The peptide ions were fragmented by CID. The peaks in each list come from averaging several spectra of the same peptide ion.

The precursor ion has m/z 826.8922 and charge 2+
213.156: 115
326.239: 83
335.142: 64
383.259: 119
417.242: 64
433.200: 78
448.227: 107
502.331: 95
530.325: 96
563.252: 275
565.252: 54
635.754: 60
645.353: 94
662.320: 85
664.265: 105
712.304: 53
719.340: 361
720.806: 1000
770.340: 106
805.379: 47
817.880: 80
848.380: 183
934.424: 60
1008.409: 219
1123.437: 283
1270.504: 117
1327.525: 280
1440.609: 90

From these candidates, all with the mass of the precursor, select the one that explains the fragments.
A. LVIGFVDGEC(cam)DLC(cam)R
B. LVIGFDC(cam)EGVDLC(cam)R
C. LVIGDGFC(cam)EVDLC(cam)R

The peptide is LVIGFDC(cam)EGVDLC(cam)R (B).

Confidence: 0.99
Labelled peaks: b2 (213.16), b3 (326.24), y2 (335.14), b4 (383.26), int(VIGF) (417.24), int(IGFD) (433.20), y3 (448.23), a5 (502.33), b5 (530.33), y4 (563.25), y10²⁺ (635.75), b6 (645.35), y5 (662.32), y11²⁺ (664.27), y6 (719.34), y12²⁺ (720.81), y13²⁺ (770.34), b7 (805.38), p-H2O²⁺ (817.88), y7 (848.38), b8 (934.42), y8 (1008.41), y9 (1123.44), y10 (1270.50), y11 (1327.53), y12 (1440.61)